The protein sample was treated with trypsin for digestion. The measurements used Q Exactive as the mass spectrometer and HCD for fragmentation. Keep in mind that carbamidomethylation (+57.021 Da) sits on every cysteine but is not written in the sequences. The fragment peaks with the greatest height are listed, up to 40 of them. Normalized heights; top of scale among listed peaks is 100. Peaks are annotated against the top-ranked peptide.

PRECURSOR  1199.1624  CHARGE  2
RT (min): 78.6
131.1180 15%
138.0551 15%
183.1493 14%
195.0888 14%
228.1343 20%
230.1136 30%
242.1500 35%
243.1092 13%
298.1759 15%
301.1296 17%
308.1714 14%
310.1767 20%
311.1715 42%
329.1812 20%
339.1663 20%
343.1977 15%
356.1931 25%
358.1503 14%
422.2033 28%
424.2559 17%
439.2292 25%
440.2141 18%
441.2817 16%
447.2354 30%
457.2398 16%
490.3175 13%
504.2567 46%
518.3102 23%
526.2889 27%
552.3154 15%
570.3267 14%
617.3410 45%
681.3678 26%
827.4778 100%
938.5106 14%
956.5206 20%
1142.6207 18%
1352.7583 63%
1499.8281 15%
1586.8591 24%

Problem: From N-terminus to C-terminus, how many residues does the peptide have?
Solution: Its length is 22 residues.

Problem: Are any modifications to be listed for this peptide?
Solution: No, nothing to report.

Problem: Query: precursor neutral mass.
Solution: Computed: 2396.310 Da. Method: (m/z − 1.00728) × 2.

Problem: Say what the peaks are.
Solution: 195.0888 is internal GH; 228.1343 is internal GGL; 230.1136 is internal TQ; 242.1500 is b2; 243.1092 is internal QGG; 298.1759 is internal PLS; 301.1296 is internal HY; 308.1714 is internal LGH; 310.1767 is y2; 311.1715 is internal QLS-H2O; 329.1812 is internal QLS; 339.1663 is b4-NH3; 343.1977 is internal LTQ; 356.1931 is b4; 358.1503 is internal GHY; 447.2354 is y3; 504.2567 is y4; 518.3102 is internal PILGH; 526.2889 is internal PLSVE; 552.3154 is b6-H2O; 570.3267 is b6; 617.3410 is y5; 681.3678 is internal PILGHY; 827.4778 is y7; 938.5106 is y8-H2O; 956.5206 is y8; 1142.6207 is b11; 1352.7583 is y12; 1499.8281 is y13; 1586.8591 is y14

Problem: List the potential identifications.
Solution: LQGGLTQLSFPLSVEPILGHYK (confidence 0.95)

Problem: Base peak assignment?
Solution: m/z 827.4778 is identified as y7, representing the last 7 residues (PILGHYK), charge 1+.

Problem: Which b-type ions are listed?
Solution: b2, b4, b6 and b11.

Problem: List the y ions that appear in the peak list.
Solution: y2, y3, y4, y5, y7, y8, y12, y13 and y14.

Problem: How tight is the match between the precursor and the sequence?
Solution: The calculated value is m/z 1199.1625, and the resulting error is -0.1 ppm.